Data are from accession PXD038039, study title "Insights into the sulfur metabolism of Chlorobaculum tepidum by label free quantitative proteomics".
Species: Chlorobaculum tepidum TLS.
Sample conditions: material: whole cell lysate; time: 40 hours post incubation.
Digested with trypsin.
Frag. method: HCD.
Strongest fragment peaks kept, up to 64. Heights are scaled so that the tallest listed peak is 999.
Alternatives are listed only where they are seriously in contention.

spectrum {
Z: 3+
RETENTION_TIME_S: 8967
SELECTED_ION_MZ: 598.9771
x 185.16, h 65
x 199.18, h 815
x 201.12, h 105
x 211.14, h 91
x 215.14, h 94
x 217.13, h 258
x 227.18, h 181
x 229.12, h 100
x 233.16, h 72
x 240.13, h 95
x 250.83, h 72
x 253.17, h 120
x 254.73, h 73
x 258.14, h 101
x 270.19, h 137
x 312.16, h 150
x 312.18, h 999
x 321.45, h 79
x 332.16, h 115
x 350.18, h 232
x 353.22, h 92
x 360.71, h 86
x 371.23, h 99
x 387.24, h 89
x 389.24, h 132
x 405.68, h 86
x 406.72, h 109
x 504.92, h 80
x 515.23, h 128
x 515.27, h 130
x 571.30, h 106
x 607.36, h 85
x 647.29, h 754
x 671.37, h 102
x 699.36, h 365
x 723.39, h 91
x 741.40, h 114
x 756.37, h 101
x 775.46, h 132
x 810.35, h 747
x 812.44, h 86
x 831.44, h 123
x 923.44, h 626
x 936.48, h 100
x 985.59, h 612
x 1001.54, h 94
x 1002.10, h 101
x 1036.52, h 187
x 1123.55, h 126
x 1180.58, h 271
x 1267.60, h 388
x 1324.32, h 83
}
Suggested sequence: ILGPFSGSILYGYDHR
P(correct): 99%
Monoisotopic mass: 1793.9101 Da
Mass error: -0.3 ppm
Intensity explained: 57%
Cleavages seen: 10 of 15
Protein: Drug resistance protein, putative (CT0992, Q8KDQ3)
Location: 371-386
Species: Chlorobaculum tepidum
Measured neutral mass: 1793.909 Da
Stretches of unproven order: P4-F5, G12-D14, H15-R16
Explained peaks:
m/z 312.18: y(2)
m/z 647.29: y(5)
m/z 810.35: y(6)
m/z 405.68: y(6)^2
m/z 923.44: y(7)
m/z 1036.52: y(8)
m/z 1123.55: y(9)
m/z 1180.58: y(10)
m/z 1267.60: y(11)
m/z 756.37: y(13)^2
m/z 227.18: b(2)
m/z 741.40: b(8)-H2O
m/z 199.18: a(2)
m/z 201.12: int. SI
m/z 240.13: int. GSI-H2O
m/z 258.14: int. GSI
m/z 332.16: int. PFS
m/z 371.23: int. GSIL
Looks chimeric with: LRPGM[Oxidation]QIPLSELVTVK/3 at m/z 599.68, with b(2) 270.19, b(5) 571.30, b(6) 699.36, y(7) 775.46, b(7) 812.44, y(9) 985.59